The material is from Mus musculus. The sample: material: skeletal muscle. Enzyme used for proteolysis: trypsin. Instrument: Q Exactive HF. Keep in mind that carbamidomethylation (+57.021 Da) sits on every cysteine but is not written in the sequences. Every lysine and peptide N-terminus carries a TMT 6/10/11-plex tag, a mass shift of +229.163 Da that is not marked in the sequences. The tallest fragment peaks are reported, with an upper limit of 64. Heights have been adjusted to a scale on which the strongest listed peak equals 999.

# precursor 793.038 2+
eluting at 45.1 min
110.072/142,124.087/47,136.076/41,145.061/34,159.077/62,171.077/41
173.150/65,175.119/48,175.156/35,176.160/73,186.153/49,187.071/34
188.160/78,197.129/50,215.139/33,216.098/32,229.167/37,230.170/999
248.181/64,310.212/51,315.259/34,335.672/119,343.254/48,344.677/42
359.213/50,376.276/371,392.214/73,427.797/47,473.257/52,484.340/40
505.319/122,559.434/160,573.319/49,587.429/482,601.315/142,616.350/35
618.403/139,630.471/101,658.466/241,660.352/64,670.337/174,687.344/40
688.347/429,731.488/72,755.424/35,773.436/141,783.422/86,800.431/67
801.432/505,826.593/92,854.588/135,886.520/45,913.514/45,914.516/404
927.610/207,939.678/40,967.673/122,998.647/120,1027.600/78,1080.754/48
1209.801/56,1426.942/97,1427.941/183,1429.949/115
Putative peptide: KAPVILEK
How sure: secure
Mods: only the fixed ones
Calculated mass: 1584.0583 Da
Explained intensity: 47%
Protein match: Myopalladin (Mypn, Q5DTJ9)
Residues: 1165-1172
Protein's organism: Mus musculus
Stretches of unproven order: P3-V4
Fragment matches:
cleaved tag 230.170
internal PVI 310.212
y1 376.276
b4 2+ 427.797
b5 2+ 484.340
y2 505.319
a1 559.434
b1 587.429
y3 618.403
a2 630.471
b2 658.466
y4 731.488
a4 826.593
b4 854.588
y6 927.610
a5 939.678
b5 967.673
y7 998.647
b6 1080.754
b7 1209.801